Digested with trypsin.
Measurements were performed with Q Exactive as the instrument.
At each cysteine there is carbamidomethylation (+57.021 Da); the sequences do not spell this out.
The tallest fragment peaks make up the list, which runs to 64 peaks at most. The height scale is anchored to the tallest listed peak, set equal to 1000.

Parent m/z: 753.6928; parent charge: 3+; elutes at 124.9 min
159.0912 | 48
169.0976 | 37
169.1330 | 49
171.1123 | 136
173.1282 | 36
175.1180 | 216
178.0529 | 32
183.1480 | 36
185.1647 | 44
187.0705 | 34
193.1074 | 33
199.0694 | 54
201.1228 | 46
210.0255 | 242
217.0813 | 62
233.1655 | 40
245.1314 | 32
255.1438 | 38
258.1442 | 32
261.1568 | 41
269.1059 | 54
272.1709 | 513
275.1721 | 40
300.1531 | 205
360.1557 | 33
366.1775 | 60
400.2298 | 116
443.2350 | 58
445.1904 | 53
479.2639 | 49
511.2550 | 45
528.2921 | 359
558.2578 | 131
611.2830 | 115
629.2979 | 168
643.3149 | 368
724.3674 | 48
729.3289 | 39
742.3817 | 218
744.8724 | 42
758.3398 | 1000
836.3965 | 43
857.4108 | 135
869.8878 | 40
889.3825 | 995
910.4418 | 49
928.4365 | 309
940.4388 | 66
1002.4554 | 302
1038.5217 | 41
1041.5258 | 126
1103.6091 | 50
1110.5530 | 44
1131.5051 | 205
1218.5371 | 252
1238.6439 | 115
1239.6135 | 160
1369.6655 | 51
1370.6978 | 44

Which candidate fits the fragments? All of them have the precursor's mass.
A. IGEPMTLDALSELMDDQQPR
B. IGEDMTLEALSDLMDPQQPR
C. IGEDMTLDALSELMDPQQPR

A, namely IGEPMTLDALSELMDDQQPR.

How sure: 0.99
Peak labels:
* 171.1123 = b2
* 173.1282 = int(LS-CO)
* 175.1180 = y1
* 187.0705 = int(GE)
* 199.0694 = int(SE-H2O)
* 201.1228 = int(LS)
* 217.0813 = int(SE)
* 245.1314 = int(LM)
* 255.1438 = y2-NH3
* 272.1709 = y2
* 300.1531 = b3
* 360.1557 = int(LMD)
* 400.2298 = y3
* 445.1904 = y7 2+
* 511.2550 = y4-NH3
* 528.2921 = y4
* 558.2578 = int(PMTLD)
* 611.2830 = b6-H2O
* 629.2979 = b6
* 643.3149 = y5
* 724.3674 = b7-H2O
* 742.3817 = b7
* 758.3398 = y6
* 857.4108 = b8
* 889.3825 = y7
* 910.4418 = b9-H2O
* 928.4365 = b9
* 1002.4554 = y8
* 1041.5258 = b10
* 1110.5530 = b11-H2O
* 1131.5051 = y9
* 1218.5371 = y10
* 1370.6978 = b13